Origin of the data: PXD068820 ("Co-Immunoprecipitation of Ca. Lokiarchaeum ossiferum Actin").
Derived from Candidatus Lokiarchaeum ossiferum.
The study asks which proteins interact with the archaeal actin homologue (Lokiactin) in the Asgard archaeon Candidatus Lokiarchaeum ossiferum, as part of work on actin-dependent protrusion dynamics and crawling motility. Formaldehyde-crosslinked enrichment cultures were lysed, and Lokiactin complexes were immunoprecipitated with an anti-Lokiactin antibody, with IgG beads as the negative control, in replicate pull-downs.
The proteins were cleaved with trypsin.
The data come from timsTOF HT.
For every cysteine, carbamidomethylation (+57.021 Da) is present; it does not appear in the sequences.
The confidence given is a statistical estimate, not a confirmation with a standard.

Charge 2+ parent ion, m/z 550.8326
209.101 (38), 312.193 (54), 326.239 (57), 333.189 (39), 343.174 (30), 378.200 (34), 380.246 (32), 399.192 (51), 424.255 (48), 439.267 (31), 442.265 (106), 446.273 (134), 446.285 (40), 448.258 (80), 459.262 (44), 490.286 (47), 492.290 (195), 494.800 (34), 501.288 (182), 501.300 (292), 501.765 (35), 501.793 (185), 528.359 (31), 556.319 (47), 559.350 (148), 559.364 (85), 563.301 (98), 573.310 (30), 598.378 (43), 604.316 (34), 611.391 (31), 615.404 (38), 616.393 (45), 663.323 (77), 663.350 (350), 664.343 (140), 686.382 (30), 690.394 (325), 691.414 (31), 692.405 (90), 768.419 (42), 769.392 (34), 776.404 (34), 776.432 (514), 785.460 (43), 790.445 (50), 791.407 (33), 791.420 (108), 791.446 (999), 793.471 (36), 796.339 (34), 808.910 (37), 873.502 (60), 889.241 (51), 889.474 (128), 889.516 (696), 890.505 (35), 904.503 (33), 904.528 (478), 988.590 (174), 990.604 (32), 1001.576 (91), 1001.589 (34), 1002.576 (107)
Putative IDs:
1) VPLTMLISAR (0.99)
Mods: none | Chemical formula: C49H89N13O13S | Monoisotopic mass: 1099.6424 Da | Precursor mass error: +7.5 ppm | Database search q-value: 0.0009
Fragment matches: 312.193 (int. PLT), 333.189 (y3), 446.273 (y4), 459.262 (int. LTML), 492.290 (y9-H2O^2), 501.288 (y9^2), 501.793 (y9^2 13C), 556.319 (int. PLTML), 559.350 (y5), 690.394 (y6), 791.446 (y7), 904.528 (y8), 1001.576 (y9), 1002.576 (y9 13C)
Likely also present: IVIITNIMGK, 2+, precursor 551.34. Ions: 448.258 (y4), 663.350 (y6), 776.432 (y7), 889.516 (y8), 988.590 (y9)